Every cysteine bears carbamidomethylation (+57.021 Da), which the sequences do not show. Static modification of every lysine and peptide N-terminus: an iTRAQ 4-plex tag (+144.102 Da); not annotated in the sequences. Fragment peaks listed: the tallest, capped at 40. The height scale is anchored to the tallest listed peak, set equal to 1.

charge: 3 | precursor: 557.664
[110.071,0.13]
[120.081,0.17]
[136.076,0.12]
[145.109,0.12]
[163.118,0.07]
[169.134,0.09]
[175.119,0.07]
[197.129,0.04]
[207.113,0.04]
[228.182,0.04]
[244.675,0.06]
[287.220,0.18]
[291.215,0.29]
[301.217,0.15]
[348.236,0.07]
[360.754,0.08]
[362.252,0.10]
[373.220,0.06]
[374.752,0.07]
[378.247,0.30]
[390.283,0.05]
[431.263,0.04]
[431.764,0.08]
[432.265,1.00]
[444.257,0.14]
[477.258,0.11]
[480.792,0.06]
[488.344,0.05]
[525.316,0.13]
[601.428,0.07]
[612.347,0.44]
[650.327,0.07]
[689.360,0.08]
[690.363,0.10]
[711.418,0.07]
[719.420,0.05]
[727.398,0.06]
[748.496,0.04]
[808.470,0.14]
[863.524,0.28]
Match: KALFDPVSFSK
Probability correct: 0.99
Modifications: only the fixed ones
Molecular formula: C71[13C]9H127N16[15N]3O19
Calculated mass: 1669.9769 Da
Intensity explained: 67%
Cleavages seen: 9 of 10
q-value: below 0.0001
Source protein: ADP/ATP translocase 4 (Slc25a31, Q3V132)
Residues: 13-23
Stretches of unproven order: K1-A2
Ions assigned:
291.215 → y1 +K
378.247 → y2 +S
525.316 → y3 +F
612.347 → y4 +S
711.418 → y5 +V
808.470 → y6 +P
488.344 → b2 +KA
244.675 → b2^2
601.428 → b3 +L
301.217 → b3^2
748.496 → b4 +F
374.752 → b4^2
863.524 → b5 +D
432.265 → b5^2
480.792 → b6^2 +P
169.134 → int. PV-CO
197.129 → int. PV
120.081 → imm. F
145.109 → whole tag

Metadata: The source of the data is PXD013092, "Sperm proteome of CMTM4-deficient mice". The analysed material came from Mus musculus. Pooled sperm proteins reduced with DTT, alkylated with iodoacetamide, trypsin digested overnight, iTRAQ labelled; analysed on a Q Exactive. Recorded for this sample: material: sperm; itraq mix: Cmtm4 knockout and wild type. The protease used was trypsin. These spectra were measured on Q Exactive.